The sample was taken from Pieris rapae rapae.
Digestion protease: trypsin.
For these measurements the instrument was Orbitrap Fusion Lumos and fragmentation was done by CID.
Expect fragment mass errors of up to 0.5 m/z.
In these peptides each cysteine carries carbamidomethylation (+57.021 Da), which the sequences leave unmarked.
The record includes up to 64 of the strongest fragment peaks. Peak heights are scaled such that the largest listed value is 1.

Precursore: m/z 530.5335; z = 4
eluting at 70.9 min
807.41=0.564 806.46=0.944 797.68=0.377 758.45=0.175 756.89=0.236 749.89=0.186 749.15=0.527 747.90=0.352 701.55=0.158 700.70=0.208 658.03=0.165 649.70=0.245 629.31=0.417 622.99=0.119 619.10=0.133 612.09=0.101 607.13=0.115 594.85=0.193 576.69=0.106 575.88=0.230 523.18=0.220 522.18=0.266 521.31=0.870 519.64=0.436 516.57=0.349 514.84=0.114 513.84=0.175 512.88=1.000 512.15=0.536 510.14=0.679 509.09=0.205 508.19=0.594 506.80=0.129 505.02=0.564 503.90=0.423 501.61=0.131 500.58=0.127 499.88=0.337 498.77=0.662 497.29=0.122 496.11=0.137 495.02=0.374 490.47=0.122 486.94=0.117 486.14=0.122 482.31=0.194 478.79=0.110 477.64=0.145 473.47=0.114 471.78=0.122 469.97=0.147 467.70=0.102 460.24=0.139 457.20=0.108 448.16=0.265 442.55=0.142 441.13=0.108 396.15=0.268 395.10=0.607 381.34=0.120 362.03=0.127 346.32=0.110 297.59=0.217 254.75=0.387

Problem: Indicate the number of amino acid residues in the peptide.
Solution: It contains 17 residues.

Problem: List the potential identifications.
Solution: FSCKVPYLRYPTVLGYR
How sure: near certain, 99%
Also possible: nothing close

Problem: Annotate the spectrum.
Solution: 508.19 y4, 254.75 y4 2+, 607.13 y5 +V, 749.15 y12 2+, 629.31 y15 3+ +CKV, 756.89 b12 2+, 806.46 b13 2+ +V, 395.10 y3 or b3, 505.02 b12 3+ or b4-H2O, 658.03 b10 2+ or y16 3+, 509.09 y4 isotope

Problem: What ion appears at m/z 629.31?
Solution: The peak at m/z 629.31 belongs to y15 3+, i.e. the last 15 residues (CKVPYLRYPTVLGYR), charge 3+.

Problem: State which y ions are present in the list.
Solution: y4, y5, y12 and y15.

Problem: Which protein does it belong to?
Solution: Uncharacterized protein (PIBRA_LOCUS14306, A0A9P0U064, Pieris brassicae), residues 136 to 152 (shared; other genes: 2).